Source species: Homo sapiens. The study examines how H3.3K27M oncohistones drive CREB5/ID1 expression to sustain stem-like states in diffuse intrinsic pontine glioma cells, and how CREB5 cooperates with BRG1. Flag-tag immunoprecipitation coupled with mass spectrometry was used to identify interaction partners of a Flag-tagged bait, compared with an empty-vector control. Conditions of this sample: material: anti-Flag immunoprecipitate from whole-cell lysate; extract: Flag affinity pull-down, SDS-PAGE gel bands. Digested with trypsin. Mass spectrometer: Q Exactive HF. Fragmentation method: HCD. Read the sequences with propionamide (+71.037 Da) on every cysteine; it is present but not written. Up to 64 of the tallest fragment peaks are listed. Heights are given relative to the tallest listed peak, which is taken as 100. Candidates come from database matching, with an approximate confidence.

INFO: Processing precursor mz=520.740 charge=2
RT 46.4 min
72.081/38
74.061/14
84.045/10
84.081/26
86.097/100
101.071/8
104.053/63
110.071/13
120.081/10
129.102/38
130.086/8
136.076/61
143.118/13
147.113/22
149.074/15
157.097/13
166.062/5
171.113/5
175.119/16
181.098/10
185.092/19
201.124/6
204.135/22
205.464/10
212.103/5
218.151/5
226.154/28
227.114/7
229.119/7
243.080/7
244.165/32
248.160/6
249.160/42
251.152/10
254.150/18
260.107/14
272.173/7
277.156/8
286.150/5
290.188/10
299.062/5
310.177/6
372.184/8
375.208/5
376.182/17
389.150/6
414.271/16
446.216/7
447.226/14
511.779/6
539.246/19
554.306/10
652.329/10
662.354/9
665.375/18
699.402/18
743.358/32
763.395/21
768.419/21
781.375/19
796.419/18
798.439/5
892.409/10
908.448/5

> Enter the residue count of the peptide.
Peptide length = 9 residues.

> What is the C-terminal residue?
K (lysine).

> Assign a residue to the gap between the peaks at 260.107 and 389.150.
For a gap of 129.043, the match is glutamate (E), with residue mass 129.043.

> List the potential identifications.
1. MQELYGDGK: 0.99

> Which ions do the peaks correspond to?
[(147.113, "y1"), (204.135, "y2"), (376.182, "y4"), (539.246, "y5"), (652.329, "y6"), (781.375, "y7"), (260.107, "b2"), (389.150, "b3"), (129.102, "y1-H2O"), (130.086, "y1-NH3"), (892.409, "y8-NH3"), (446.216, "y8-H2O^2+"), (243.080, "b2-NH3"), (84.045, "Imm-E-H2O"), (84.081, "Imm-K-NH3"), (86.097, "Imm-L/I"), (101.071, "Imm-Q"), (104.053, "Imm-M"), (136.076, "Imm-Y")]

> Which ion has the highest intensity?
m/z 86.097 is due to Imm-L/I, that is, the immonium ion of leucine or isoleucine.